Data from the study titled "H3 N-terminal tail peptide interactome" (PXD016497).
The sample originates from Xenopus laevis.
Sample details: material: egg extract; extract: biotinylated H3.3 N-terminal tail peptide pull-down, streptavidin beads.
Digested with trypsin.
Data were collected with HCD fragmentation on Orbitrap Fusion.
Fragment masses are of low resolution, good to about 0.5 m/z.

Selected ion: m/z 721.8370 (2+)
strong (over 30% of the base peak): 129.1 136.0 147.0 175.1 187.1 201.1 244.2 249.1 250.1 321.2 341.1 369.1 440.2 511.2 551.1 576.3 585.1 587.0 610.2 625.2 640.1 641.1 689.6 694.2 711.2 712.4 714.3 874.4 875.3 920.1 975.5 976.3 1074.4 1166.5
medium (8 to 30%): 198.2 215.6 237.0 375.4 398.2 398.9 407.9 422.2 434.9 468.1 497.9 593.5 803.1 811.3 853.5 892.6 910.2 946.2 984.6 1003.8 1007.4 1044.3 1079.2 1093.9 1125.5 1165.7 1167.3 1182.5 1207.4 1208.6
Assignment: (pyro)-QAGEVTYAEAHQR
Conf.: 0.99
Modified residues: cyclisation to pyroglutamate on the N-terminus; Molecular formula: C61H91N19O22; Calculated monoisotopic mass: 1441.6586 Da; Error: +0.6 ppm; Explained intensity: 34%; Backbone bonds with an ion: 8 of 12; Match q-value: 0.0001; Source protein: RRM domain-containing protein (XELAEV_18015170mg, A0A974DHW3); Species: Xenopus laevis
Fragment annotation: 975.5 y(8)+, 369.1 b(4)+, 711.2 y(6)+, 136.0 immonium Y, 874.4 y(7)+, 511.2 y(4)+, 714.3 b(7)-H2O+, 875.3 y(7)+ M+1, 175.1 y(1)+, 640.1 y(5)+, 440.2 y(3)+, 976.3 y(8)+ M+1, 1074.4 y(9)+, 593.5 y(10)-H2O++, 422.2 y(3)-H2O+, 468.1 b(5)+